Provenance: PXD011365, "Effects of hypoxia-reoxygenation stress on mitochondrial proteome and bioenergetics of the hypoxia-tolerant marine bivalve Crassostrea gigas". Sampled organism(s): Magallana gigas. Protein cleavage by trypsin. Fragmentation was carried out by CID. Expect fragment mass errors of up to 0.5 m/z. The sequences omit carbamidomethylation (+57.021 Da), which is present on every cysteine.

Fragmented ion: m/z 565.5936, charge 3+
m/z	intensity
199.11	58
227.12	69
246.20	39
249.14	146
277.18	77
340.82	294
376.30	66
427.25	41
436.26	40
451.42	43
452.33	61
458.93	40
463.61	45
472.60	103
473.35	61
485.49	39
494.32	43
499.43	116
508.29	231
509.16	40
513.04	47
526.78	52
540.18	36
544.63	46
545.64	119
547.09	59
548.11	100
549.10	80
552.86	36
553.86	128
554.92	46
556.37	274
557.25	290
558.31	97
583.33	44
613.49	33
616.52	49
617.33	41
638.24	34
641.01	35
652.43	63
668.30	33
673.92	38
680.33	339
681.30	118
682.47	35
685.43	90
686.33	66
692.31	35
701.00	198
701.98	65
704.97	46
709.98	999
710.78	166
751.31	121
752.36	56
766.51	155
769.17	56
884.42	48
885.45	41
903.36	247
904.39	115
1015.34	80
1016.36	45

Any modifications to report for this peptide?
No, none.

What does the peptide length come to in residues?
Its length is 15 residues.

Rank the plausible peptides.
YLDAHNTEAPFSSDK
Chance of being right: 99%

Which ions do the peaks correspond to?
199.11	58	?
227.12	69	?
246.20	39	?
249.14	146	a2
277.18	77	b2
340.82	294	y6^2
376.30	66	y7^2
427.25	41	?
436.26	40	y4
451.42	43	?
452.33	61	?
458.93	40	?
463.61	45	?
472.60	103	b8^2
473.35	61	?
485.49	39	?
494.32	43	?
499.43	116	b9-H2O^2
508.29	231	b9^2
509.16	40	?
513.04	47	?
526.78	52	?
540.18	36	?
544.63	46	?
545.64	119	?
547.09	59	?
548.11	100	?
549.10	80	?
552.86	36	?
553.86	128	?
554.92	46	?
556.37	274	?
557.25	290	b10^2
558.31	97	?
583.33	44	y5
613.49	33	?
616.52	49	?
617.33	41	?
638.24	34	?
641.01	35	?
652.43	63	y12^2
668.30	33	?
673.92	38	b12^2
680.33	339	y6
681.30	118	y6+i
682.47	35	?
685.43	90	?
686.33	66	?
692.31	35	?
701.00	198	y13-H2O^2
701.98	65	?
704.97	46	?
709.98	999	y13^2
710.78	166	?
751.31	121	y7
752.36	56	y7+i
766.51	155	y14^2
769.17	56	?
884.42	48	?
885.45	41	?
903.36	247	?
904.39	115	?
1015.34	80	b9
1016.36	45	b9+i

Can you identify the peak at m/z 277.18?
Assignment for m/z 277.18: b2, i.e. the first 2 residues (YL), charge 1+.